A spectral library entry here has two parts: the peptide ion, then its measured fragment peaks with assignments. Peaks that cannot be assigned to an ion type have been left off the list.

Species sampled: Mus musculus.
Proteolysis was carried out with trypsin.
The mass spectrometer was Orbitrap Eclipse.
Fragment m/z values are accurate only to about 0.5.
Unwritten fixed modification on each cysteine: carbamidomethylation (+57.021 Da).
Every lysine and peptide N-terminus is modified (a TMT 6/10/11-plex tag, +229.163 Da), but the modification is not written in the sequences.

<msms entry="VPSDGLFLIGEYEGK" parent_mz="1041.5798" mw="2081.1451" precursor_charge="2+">
<mass>301.2 329.3 433.3 911.4 912.4 628.3 1024.5 725.3 562.4 376.3 798.4 945.5 434.3 1137.5 770.4 726.3 1058.6 685.3 854.4 917.6 855.3 377.2</mass>
<abundance>100.0 80.4 44.0 34.8 23.0 18.3 15.5 15.0 12.7 11.5 11.1 9.8 9.7 9.3 8.7 8.6 8.2 8.1 5.9 5.8 3.5 3.0</abundance>
<ann>"a1" "b1" "y2" "y6" "y6 iso1" "b4" "y7" "y4" "y3" "y1" "b6" "b7" "y2 iso1" "y8" "a6" "y4 iso1" "b8" "b5" "y5" "a7" "y5 iso1" "y1 iso1"</ann>
</msms>
How sure: near certain

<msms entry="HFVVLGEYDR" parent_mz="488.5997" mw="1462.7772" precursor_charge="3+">
<mass>514.3 367.2 639.3 613.4 752.3 851.5 257.7 712.5 640.3 307.3 453.2 515.4 486.3 753.4 368.2 436.3 582.3 614.5 273.1 339.2 852.4 622.3 356.7 454.3 564.2 950.5</mass>
<abundance>100.0 99.7 79.2 74.9 61.7 29.5 25.2 23.0 20.2 20.1 18.7 17.4 16.9 15.7 15.6 12.3 12.1 10.8 10.3 10.0 9.4 6.4 5.4 2.9 2.4 2.0</abundance>
<ann>"b2" "b1" "y5" "b3" "y6" "y7" "b2^2" "b4" "y5 iso1" "b3^2" "y3" "b2 iso1" "a2" "y6 iso1" "b1 iso1" "y3-NH3" "y4" "b3 iso1" "y2-NH3" "a1" "y7 iso1" "y5-NH3" "b4^2" "y3 iso1" "y4-H2O" "y8"</ann>
</msms>
How sure: near certain